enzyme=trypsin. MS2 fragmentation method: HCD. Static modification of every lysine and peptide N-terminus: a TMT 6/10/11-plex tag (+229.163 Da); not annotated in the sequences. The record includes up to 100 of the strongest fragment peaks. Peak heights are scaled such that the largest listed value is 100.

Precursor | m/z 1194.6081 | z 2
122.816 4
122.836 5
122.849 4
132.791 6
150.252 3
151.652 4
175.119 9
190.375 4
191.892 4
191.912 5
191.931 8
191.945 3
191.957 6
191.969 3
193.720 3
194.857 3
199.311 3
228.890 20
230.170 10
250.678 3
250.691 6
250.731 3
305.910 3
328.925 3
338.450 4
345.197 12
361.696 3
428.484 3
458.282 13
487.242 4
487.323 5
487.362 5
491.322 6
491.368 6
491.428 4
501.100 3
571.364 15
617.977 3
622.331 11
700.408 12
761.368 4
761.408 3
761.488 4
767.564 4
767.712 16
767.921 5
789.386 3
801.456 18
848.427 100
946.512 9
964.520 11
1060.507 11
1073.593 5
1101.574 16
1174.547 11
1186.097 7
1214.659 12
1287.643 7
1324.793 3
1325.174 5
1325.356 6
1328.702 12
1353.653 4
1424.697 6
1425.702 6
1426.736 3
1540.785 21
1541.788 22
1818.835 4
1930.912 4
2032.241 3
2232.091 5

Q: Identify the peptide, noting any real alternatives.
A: DLIETYHLNPDPEGYNLR (99%)

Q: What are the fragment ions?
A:
175.12	y1
622.33	y5
848.43	y7
1060.51	y9
1174.55	y10
1287.64	y11
1424.70	y12
345.20	b1
458.28	b2
571.36	b3
700.41	b4
801.46	b5
964.52	b6
1101.57	b7
1214.66	b8
1328.70	b9
1540.79	b11
946.51	b6-H2O
1186.10	precursor-NH3++
230.17	whole tag
1425.70	y12 isotope
1541.79	b11 isotope

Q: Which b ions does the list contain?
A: b1, b2, b3, b4, b5, b6, b7, b8, b9 and b11.

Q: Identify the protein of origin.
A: Dipeptidase (CYJ91_09000, A0AAP8LW06), residues 213 to 230 (other genes whose proteins hold it: 3).

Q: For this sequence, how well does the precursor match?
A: We calculate m/z 1194.6053, so the error is +2.4 ppm.

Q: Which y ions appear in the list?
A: y1, y5, y7, y9, y10, y11 and y12.